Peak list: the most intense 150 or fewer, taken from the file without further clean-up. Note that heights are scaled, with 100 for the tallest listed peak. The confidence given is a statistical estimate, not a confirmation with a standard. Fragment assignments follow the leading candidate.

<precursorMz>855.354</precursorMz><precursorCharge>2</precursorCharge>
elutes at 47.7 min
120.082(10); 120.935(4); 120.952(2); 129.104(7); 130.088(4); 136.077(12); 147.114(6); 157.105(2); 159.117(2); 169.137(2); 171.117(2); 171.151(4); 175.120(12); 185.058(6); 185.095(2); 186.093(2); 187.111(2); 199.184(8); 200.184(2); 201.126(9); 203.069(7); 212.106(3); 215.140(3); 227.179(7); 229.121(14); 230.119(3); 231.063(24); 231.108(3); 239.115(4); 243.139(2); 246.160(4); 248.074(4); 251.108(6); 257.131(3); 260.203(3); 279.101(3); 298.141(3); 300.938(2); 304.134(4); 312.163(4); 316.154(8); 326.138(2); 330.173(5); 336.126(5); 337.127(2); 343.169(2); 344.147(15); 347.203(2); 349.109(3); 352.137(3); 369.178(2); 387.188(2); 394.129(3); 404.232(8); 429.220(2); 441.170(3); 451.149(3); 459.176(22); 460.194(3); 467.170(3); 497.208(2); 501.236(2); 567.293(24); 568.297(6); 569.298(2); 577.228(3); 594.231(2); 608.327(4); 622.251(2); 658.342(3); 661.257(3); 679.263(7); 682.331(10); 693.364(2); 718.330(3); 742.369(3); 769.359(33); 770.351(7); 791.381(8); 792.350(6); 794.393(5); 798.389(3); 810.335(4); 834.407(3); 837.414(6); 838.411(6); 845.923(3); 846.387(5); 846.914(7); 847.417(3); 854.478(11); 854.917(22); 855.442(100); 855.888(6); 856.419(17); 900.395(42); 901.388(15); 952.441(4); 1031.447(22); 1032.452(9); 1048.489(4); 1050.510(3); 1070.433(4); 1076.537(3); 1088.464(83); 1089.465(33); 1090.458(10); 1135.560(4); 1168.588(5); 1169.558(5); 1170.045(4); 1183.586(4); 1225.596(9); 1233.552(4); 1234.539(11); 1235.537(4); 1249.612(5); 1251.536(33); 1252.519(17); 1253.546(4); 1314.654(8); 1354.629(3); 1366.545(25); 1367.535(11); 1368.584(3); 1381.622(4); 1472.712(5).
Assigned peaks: 136.077: imm(Y), 175.120: y1, 201.126: internal DL-CO, 203.069: a2, 229.121: internal DL, 231.063: b2, 246.160: y2, 279.101: internal DY, 316.154: a3, 326.138: b3-H2O, 330.173: y3-NH3, 344.147: b3, 347.203: y3, 352.137: internal YGM, 404.232: y4, 441.170: b4-H2O, 459.176: b4, 567.293: y5, 568.297: y5 isotope, 569.298: y5 2nd isotope, 622.251: b5, 661.257: b6-H2O, 679.263: b6, 682.331: y6, 769.359: y7, 900.395: y8, 1031.447: y9, 1032.452: y9 isotope, 1070.433: y10-H2O, 1088.464: y10, 1089.465: y10 isotope, 1251.536: y11, 1366.545: y12
Match: DDLDYGMMSDYGTAR
Posterior probability: 0.99
Competing matches: none found
Modifications: none | Formula: C70H104N18O28S2 | Theoretical neutral mass: 1708.6709 Da | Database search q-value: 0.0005 | Source protein: Catenin delta-1 (CTNND1, O60716) | Species: Homo sapiens | Stretches of unproven order: none

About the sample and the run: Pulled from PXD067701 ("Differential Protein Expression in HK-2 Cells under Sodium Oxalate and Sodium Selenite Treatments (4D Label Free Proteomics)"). In terms of species, the sample is from Homo sapiens. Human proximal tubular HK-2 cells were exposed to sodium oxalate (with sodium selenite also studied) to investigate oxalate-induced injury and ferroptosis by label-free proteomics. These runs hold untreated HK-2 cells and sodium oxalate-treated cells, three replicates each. Sample details: strain: HK-2; material: cells. The digestion used trypsin. How were the spectra acquired? On Q Exactive, using HCD.